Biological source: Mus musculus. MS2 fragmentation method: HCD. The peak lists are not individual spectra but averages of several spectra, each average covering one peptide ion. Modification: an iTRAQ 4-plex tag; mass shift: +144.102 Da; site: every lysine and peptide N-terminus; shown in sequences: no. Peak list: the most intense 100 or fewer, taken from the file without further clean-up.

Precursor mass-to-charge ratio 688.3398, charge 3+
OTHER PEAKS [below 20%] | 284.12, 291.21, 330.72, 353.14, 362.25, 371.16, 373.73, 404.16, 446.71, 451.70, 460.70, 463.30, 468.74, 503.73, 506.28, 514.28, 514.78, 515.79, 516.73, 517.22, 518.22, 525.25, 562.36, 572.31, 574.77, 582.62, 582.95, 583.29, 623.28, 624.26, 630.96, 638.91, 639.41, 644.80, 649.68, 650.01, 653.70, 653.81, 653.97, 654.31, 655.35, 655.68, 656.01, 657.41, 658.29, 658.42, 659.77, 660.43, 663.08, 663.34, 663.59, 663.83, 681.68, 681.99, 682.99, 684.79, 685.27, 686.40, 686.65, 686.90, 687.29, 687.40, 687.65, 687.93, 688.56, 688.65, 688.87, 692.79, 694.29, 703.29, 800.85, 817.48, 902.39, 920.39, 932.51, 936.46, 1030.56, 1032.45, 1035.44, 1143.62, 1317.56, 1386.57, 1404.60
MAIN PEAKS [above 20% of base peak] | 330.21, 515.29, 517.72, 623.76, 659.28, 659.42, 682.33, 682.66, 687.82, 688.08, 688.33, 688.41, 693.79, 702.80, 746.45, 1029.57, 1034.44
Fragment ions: internal PDA = 284.12, y1 = 291.21, y5^2 = 330.21, y5^2 13C = 330.72, y2 = 362.25, internal PDAS = 371.16, y6^2 = 373.73, b6^2 = 404.16, b7-H2O^2 = 451.70, b7^2 = 460.70, y3 = 463.30, b8-H3PO4^2 = 468.74, y9-H2O^2 = 506.28, y9^2 = 515.29, y9^2 13C = 515.79, b8^2 = 517.72, b8^2 13C = 518.22, b4-H3PO4 = 525.25, y4 = 562.36, y10^2 = 572.31, b10-H3PO4^2 = 574.77, b10^2 = 623.76, b10^2 13C = 624.26, b12-H3PO4^2 = 653.81, b12-H3PO4^2 13C = 654.31, prec-H3PO4^3 = 655.68, prec-H3PO4^3 13C = 656.01, b11^2 = 659.28, y5 = 659.42, b11^2 13C = 659.77, y5 13C = 660.43, prec-H2O^3 = 682.33, prec-NH3^3 = 682.66, prec-NH3^3 13C = 682.99, b12-H2O^2 = 693.79, b12-H2O^2 13C = 694.29, b12^2 = 702.80, b12^2 13C = 703.29, y6 = 746.45, b14^2 = 800.85, y7 = 817.48, b7-H2O = 902.39, b7 = 920.39, y8 = 932.51, b8-H3PO4 = 936.46, y9 = 1029.57, y9 13C = 1030.56, b8 = 1034.44, b8 13C = 1035.44, y10 = 1143.62, b11 = 1317.56, b12-H2O = 1386.57, b12 = 1404.60
Plausible peptides: {"SHSS(+79.97)PSLNPDASPVTAK": 0.65, "SHS(+79.97)SPSLNPDASPVTAK": 0.25}
From protein: PH and SEC7 domain-containing protein 3 (Psd3, Q2PFD7)
Taxon: Mus musculus